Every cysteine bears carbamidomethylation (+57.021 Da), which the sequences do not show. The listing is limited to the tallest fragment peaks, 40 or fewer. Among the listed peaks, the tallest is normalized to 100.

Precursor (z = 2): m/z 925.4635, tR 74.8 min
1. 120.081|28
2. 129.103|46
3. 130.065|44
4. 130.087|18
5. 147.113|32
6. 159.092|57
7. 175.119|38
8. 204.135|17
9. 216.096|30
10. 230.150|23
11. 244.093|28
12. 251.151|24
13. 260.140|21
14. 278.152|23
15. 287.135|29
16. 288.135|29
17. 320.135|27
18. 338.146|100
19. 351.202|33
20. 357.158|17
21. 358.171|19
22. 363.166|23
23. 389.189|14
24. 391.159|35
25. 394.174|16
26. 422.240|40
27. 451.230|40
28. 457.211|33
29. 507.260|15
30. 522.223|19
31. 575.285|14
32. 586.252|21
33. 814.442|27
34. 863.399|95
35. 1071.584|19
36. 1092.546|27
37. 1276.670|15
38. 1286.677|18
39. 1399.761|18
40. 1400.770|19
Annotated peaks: y1-H2O 129.103, y1-NH3 130.087, y1 147.113, imm(W) 159.092, a2 260.140, y2 278.152, SQA internal 287.135, b2 288.135, b3-H2O 357.158, SQAA internal 358.171, y3-H2O 389.189, PMLD internal 457.211, y4 522.223, PMLDE internal 586.252, y7 863.399, y9 1092.546, y11 1276.670
Peptide: WTSQAAITKPMLDEMK
Estimated confidence: 0.90
Mods: none | Molecular formula: C81H132N20O25S2 | Theoretical neutral mass: 1848.9114 Da | Precursor error: +0.6 ppm | Intensity explained: 43% | Backbone bonds with an ion: 7 of 15 | Protein: O-antigen chain length determinant (wzz, B4F1Q0)

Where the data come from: The study's record names Candida albicans and Proteus mirabilis HI4320. Recorded for this sample: strain: HI4320; medium: KBM cell culture medium; treatment: none (unconditioned medium); time: 5 h. Enzymatic digestion was performed using trypsin. MS/MS acquired on Q Exactive HF.